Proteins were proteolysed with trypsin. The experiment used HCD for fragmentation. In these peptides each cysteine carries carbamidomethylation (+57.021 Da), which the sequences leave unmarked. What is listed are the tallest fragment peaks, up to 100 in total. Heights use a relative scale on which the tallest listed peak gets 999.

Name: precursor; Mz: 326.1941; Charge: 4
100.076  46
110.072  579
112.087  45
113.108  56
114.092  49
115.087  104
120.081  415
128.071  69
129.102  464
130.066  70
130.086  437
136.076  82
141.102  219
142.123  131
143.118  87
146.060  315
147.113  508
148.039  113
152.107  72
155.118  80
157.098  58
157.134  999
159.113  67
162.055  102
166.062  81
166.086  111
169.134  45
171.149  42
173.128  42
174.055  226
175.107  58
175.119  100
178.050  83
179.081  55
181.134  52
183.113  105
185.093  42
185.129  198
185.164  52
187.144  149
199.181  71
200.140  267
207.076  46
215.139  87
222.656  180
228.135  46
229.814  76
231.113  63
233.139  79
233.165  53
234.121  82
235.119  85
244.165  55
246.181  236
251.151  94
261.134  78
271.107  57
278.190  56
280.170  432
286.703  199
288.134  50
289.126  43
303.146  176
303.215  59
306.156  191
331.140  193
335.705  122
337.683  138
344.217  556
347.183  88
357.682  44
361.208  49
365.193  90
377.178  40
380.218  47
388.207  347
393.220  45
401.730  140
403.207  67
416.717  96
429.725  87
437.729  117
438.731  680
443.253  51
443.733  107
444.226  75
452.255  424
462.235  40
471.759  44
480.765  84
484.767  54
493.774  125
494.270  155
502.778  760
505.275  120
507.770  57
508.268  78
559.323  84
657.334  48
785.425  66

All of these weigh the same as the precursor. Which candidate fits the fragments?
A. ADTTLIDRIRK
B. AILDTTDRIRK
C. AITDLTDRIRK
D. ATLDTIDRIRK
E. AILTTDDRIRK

Choice E (AILTTDDRIRK). Matched b and y ions: 6 for A, 9 for B, 8 for C, 6 for D and 11 for E.

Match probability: 99%
Assignments: a2 = 157.134 | y8++ = 502.778 | y5++ = 344.217 | y1 = 147.113 | y1-H2O = 129.102 | y1-NH3 = 130.086 | y7++ = 452.255 | y3-NH3++ = 200.140 | y4++ = 286.703 | b2 = 185.129 | y8-NH3++ = 494.270 | y6++ = 401.730 | y8-H2O++ = 493.774 | y5-NH3++ = 335.705 | b8++ = 443.733 | y9++ = 559.323 | y5+++ = 229.814 | y6-NH3 = 785.425 | y2 = 303.215 | y4-NH3++ = 278.190 | y7-H2O++ = 443.253 | imm. R-NH3 = 112.087 | y6-NH3++ = 393.220